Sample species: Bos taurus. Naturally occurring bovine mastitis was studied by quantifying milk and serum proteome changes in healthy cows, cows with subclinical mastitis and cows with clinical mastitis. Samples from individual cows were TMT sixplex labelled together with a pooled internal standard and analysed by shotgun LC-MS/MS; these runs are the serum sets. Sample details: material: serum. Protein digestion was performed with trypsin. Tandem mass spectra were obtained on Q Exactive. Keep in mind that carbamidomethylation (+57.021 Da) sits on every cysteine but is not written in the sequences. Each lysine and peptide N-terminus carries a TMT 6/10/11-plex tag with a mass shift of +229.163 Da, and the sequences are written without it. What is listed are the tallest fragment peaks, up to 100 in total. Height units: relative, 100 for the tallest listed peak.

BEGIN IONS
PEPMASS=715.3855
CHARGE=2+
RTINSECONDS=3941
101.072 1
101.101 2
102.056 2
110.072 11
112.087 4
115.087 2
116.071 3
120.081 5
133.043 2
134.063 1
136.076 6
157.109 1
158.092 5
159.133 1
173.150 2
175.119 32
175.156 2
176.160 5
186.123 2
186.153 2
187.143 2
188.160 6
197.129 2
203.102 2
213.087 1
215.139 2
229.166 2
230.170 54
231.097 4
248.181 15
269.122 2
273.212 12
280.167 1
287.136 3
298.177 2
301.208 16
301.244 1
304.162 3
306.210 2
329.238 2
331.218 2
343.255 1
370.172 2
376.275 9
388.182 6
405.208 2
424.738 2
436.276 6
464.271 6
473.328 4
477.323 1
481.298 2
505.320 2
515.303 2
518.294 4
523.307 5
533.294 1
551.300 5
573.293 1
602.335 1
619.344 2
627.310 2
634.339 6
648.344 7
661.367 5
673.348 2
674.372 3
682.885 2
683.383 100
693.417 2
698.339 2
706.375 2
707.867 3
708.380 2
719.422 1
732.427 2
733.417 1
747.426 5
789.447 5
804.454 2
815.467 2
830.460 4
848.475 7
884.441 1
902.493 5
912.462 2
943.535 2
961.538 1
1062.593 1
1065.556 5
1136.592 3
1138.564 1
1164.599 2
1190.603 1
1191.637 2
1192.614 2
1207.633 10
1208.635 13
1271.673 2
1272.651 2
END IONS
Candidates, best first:
* AYSM[+15.9949]LTITER (confident, 99%)
Mods: oxidation on M4
Precursor error: +5.5 ppm
Matched intensity: 61%
Bonds covered: 9 of 9
Precursor neutral mass: 1428.756 Da
Assigned peaks: y1 +R (175.119), y2 +E (304.162), y3 +T (405.208), y4 +I (518.294), y5 +T (619.344), y6 +L (732.427), b1 +A (301.208), b2 +Y (464.271), b3 +S (551.300), b4 +M[+15.9949] (698.339), b6 +LT (912.462), y1-H2O (157.109), y1-NH3 (158.092), y2-NH3 (287.136), y3-NH3 (388.182), y7-CH4SO (815.467), y8-CH4SO (902.493), y9-CH4SO (1065.556), b3-H2O (533.294), b4-CH4SO (634.339), b5-CH4SO (747.426), b6-CH4SO (848.475), a1 (273.212), a2 (436.276), a3 (523.307), p-CH4SO++ (683.383), p-H2O++ (706.375), imm. E (102.056), imm. R-NH3 (112.087), imm. Y (136.076), intact tag (230.170)